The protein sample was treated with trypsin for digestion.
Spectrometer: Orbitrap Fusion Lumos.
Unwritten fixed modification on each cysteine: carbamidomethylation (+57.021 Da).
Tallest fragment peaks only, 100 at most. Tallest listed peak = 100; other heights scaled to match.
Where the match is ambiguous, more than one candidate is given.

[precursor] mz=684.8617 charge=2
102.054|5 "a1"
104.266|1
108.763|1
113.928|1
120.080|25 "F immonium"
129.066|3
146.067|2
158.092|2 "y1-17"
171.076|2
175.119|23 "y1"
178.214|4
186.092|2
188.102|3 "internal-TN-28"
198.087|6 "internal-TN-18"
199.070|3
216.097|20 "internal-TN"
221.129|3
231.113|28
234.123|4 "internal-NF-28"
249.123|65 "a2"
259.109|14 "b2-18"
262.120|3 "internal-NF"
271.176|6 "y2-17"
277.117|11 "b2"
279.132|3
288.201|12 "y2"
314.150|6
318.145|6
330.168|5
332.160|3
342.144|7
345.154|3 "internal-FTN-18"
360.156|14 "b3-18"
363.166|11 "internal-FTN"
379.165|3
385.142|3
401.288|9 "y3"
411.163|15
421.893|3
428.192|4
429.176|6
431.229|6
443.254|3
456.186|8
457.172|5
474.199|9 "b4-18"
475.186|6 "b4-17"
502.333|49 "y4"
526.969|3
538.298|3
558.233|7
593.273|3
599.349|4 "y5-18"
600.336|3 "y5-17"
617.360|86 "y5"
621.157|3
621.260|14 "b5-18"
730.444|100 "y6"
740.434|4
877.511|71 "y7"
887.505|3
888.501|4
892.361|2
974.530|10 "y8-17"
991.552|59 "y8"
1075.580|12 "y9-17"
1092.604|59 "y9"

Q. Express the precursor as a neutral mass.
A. Taking the proton mass 1.00728 off the m/z and then multiplying by 2 gives 1367.709 Da.

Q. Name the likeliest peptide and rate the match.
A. EFTNFLDTIIR (confidence 99%)